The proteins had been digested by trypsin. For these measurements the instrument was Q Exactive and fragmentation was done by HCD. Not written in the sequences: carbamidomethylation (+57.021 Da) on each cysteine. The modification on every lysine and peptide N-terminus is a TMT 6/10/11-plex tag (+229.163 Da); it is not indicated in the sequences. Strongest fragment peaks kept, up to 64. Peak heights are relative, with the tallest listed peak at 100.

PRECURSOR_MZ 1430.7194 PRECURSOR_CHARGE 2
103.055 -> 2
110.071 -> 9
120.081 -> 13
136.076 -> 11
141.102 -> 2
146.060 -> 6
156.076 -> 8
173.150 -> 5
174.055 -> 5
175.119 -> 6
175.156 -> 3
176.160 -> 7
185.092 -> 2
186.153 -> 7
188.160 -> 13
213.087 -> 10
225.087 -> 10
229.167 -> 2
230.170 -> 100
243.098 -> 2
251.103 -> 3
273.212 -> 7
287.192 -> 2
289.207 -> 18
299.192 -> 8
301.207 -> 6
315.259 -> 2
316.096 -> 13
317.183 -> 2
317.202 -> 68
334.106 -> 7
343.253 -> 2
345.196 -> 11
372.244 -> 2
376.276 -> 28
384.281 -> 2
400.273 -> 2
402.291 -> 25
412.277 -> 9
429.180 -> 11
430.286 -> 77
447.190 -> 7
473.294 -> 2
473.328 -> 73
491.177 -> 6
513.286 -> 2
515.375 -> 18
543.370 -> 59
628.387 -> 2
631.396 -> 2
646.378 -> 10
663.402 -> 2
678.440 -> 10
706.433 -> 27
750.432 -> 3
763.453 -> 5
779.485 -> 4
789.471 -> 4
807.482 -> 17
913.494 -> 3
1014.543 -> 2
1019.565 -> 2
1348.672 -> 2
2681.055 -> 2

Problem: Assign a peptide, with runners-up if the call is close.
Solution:
  SLIYTPDYDSFSLDTYSW[Trp->Kynurenin]PK (fairly high)

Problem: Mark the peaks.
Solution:
376.276 y1 +K
473.328 y2 +P
663.402 y3 +W[Trp->Kynurenin]
750.432 y4 +S
913.494 y5 +Y
1014.543 y6 +T
317.202 b1 +S
430.286 b2 +L
543.370 b3 +I
706.433 b4 +Y
807.482 b5 +T
1019.565 b7 +PD
646.378 y3-NH3
412.277 b2-H2O
789.471 b5-H2O
289.207 a1
402.291 a2
515.375 a3
678.440 a4
779.485 a5
185.092 internal PD-CO
213.087 internal PD
251.103 internal YS
491.177 internal PDYD
120.081 imm F
136.076 imm Y
230.170 tag ion

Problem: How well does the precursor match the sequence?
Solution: The error is -0.6 ppm relative to the theoretical m/z of 1430.7203.

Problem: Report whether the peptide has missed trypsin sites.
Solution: None.

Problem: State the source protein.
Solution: NADP-dependent malic enzyme, mitochondrial (Me3, Q8BMF3), residues 577 to 596.